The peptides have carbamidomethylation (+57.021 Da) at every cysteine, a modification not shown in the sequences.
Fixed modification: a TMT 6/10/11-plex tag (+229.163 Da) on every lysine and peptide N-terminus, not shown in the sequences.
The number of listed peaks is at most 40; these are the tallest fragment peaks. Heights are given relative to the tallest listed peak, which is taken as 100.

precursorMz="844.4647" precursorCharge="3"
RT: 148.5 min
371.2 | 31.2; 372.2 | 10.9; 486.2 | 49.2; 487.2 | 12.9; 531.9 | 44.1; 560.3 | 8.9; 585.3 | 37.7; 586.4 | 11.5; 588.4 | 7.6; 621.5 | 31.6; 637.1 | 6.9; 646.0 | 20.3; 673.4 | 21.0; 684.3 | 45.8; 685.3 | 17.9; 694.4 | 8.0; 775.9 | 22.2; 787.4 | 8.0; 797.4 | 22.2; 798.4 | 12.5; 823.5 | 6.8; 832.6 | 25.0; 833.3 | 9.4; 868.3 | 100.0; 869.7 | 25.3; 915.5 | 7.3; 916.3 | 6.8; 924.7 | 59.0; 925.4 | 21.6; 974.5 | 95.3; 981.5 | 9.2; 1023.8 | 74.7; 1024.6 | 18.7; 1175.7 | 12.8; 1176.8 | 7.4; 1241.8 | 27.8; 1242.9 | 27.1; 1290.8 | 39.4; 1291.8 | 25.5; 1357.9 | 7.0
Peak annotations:
y3: 371.2
y4: 486.2
y5: 585.3
y6: 684.3
y7: 797.4
y9: 981.5
y11: 1241.8
y11^2+: 621.5
b3: 560.3
b4: 673.4
b5: 787.4
b6: 915.5
b7^2+: 531.9
b8: 1175.7
b8^2+: 588.4
b9: 1290.8
b9^2+: 646.0
b10^2+: 694.4
b11^2+: 775.9
b12^2+: 832.6
b14^2+: 924.7
b15^2+: 974.5
b16^2+: 1023.8
b12-18^2+: 823.5
y8 or b13^2+: 868.3
y3 13C: 372.2
y4 13C: 487.2
y5 13C: 586.4
y6 13C: 685.3
y7 13C: 798.4
b8 13C: 1176.8
y11 13C: 1242.9
b9 13C: 1291.8
Plausible peptides:
- TQTLNQM(ox)LDPYLAIVVDPVR: 99%
Chemical formula: C110[13C]4H188N27[15N]O34S
Calculated mass: 2530.3668 Da
Error: +2.2 ppm
Bonds covered: 15 of 19
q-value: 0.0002
Organism: Paratrimastix pyriformis
Precursor neutral mass: 2530.372 Da
Residues the ladder does not order: T1-T3, P18-R20

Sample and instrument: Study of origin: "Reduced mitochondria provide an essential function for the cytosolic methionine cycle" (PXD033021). Origin (species): Paratrimastix pyriformis. Recorded for this sample: material: cells; tmt channels: differential centrifugation subcellular fractions (LOPIT). The enzyme used for digestion was trypsin. The spectra come from Orbitrap Fusion, and fragmentation was by CID. Low-resolution MS/MS; allow 0.5 m/z on fragment masses.